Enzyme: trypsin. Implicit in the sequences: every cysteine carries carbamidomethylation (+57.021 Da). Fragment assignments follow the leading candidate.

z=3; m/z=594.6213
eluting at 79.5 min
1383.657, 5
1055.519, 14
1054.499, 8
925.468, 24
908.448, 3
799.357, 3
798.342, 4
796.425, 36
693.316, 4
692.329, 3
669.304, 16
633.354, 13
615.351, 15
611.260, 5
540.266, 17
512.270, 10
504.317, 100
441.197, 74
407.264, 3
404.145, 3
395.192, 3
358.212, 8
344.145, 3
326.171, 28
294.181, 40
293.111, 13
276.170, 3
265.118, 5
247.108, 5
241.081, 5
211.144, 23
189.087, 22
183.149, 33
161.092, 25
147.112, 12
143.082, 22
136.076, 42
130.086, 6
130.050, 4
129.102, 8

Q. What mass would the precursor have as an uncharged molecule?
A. 1780.842 Da, calculated as (m/z − 1.00728) × 3.

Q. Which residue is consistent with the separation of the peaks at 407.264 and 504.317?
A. The difference is 97.053, which corresponds to proline (P), residue mass 97.053.

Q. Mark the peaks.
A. [(147.112, "y1"), (294.181, "y2"), (407.264, "y3"), (504.317, "y4"), (633.354, "y5"), (796.425, "y6"), (925.468, "y7"), (1054.499, "y8"), (692.329, "y11²⁺"), (189.087, "b2"), (129.102, "y1-H2O"), (130.086, "y1-NH3"), (276.170, "y2-H2O"), (615.351, "y5-H2O"), (908.448, "y7-NH3"), (611.260, "b6-H2O"), (161.092, "a2"), (183.149, "internal-PL-CO"), (211.144, "internal-PL"), (265.118, "internal-EY-CO"), (293.111, "internal-EY"), (326.171, "internal-PLD"), (344.145, "internal-LDD"), (358.212, "internal-PLF"), (441.197, "internal-PLDD"), (540.266, "internal-PLDDV"), (669.304, "internal-PLDDVE"), (136.076, "Imm-Y")]

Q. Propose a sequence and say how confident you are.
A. STPLDDVEEYEPLFK [firm, 99%]

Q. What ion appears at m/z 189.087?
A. The ion observed at m/z 189.087 is b2. It represents the first 2 residues (ST), charge 1+.

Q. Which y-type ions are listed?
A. y1, y2, y3, y4, y5, y6, y7, y8 and y11.

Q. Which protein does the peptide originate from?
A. Altered inheritance of mitochondria protein 21 (SMACR_03393, A0A8S8ZTY2), residues 446 to 460.